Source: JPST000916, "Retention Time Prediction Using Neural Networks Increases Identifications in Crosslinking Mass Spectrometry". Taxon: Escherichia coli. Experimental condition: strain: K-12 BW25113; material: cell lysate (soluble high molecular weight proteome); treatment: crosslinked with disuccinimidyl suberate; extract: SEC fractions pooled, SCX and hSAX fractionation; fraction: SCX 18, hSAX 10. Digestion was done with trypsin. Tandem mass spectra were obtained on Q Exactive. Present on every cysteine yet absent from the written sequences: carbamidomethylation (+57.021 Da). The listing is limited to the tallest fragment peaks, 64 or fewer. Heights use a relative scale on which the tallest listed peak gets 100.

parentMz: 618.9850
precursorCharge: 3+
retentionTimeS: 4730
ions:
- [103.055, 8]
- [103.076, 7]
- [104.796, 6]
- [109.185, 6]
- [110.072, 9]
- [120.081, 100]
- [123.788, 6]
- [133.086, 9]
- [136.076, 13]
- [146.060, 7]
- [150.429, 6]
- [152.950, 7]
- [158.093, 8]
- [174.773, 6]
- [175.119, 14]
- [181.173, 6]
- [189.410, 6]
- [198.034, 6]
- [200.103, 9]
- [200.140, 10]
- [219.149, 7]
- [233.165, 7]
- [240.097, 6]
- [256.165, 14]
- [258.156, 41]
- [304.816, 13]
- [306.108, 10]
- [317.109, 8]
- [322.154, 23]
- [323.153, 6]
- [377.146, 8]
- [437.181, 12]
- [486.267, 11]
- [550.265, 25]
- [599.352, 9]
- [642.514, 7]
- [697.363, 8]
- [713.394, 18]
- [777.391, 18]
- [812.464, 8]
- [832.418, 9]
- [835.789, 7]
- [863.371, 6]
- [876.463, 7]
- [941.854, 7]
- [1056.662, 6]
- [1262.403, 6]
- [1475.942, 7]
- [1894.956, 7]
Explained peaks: 175.119 (y_1 +R) | 322.154 (y_2 +M(+15.99)) | 437.181 (y_3 +D) | 550.265 (y_4 +L) | 777.391 (y_6 +NL) | 876.463 (y_7 +V) | 256.165 (b_3 +VGV) | 832.418 (b_8) | 158.093 (y_1-NH3) | 258.156 (y_2-CH4SO) | 486.267 (y_4-CH4SO) | 599.352 (y_5-CH4SO) | 713.394 (y_6-CH4SO) | 812.464 (y_7-CH4SO) | 317.109 (int(SND)) | 377.146 (int(NDF)) | 120.081 (immonium F)
Assignment: VGVLSNDFFVNLLDM(+15.99)R (0.99)
Modified residues: oxidation on M15 | Bonds covered: 8 of 15 | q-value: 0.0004 | Protein: Catalase-peroxidase 1 (katG1, Q7A978) | Taxon: Escherichia coli | Observed mass: 1853.933 Da